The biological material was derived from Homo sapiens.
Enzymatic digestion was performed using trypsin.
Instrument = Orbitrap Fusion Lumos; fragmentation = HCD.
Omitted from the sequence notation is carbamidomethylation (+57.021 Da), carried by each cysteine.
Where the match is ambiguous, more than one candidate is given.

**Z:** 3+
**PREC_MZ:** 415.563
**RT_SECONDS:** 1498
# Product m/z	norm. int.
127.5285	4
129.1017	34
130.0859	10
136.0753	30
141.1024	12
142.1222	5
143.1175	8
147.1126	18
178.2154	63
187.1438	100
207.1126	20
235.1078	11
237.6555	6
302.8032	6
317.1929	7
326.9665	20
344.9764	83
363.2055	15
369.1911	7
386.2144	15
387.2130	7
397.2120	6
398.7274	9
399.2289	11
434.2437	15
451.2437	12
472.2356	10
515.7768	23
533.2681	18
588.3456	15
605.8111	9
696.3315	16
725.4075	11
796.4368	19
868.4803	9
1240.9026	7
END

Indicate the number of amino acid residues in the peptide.
Residues: 10.

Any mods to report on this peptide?
Yes, record a diglycine remnant of ubiquitin on K7.

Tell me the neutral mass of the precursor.
The expression (m/z − 1.00728) × 3 evaluates to 1243.667 Da.

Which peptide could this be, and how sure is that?
TIYAAHK(+114.04)QAK
Confidence: 0.99

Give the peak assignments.
147.1126 [y1 +K] | 588.3456 [y4 +K(+114.04)QA] | 725.4075 [y5 +H] | 363.2055 [y5²⁺] | 796.4368 [y6 +A] | 398.7274 [y6²⁺] | 434.2437 [y7²⁺ +A] | 515.7768 [y8²⁺ +Y] | 129.1017 [y1-H2O] | 130.0859 [y1-NH3] | 187.1438 [a2] | 451.2437 [AHK(+114.04) internal] | 136.0753 [imm(Y)]

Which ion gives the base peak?
The peak at m/z 187.1438 is assigned to a2, which represents the first 2 residues (TI), charge 1+, minus CO.